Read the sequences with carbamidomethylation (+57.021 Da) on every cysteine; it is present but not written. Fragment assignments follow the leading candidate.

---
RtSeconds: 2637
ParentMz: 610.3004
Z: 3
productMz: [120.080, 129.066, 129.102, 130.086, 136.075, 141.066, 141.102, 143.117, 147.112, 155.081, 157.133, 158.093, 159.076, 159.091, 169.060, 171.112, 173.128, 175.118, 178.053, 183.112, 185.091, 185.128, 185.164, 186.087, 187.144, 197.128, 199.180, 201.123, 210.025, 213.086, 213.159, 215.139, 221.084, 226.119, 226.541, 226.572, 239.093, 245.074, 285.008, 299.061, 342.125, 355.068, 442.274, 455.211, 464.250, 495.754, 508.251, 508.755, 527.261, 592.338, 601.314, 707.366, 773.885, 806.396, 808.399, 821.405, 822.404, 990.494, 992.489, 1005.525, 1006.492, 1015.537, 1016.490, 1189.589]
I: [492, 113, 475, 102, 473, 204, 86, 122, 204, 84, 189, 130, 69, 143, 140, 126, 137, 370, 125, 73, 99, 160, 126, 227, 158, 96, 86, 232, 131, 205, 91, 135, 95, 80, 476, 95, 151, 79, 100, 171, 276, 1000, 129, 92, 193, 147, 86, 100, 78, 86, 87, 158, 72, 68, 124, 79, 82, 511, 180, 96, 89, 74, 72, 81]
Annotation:
m/z 147.112: y1
m/z 464.250: y4
m/z 592.338: y5
m/z 707.366: y6
m/z 990.494: y8
m/z 495.754: y8^2+
m/z 1189.589: y10
m/z 773.885: y13^2+
m/z 822.404: y14^2+
m/z 186.087: b2
m/z 129.102: y1-H2O
m/z 130.086: y1-NH3
m/z 169.060: b2-NH3
m/z 158.093: a2
m/z 455.211: internal PDEI
m/z 527.261: internal PWDK
m/z 136.075: immonium Y
m/z 159.091: immonium W
Possible identities:
* ANPDEIAQPWDKPGYK 99%
Monoisotopic mass: 1827.8792 Da
Precursor error: +0.1 ppm
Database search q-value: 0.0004
Neutral mass: 1827.879 Da

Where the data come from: Experimental condition: material: tomb wall material. enzyme=trypsin. Data were collected on Orbitrap Exploris 480.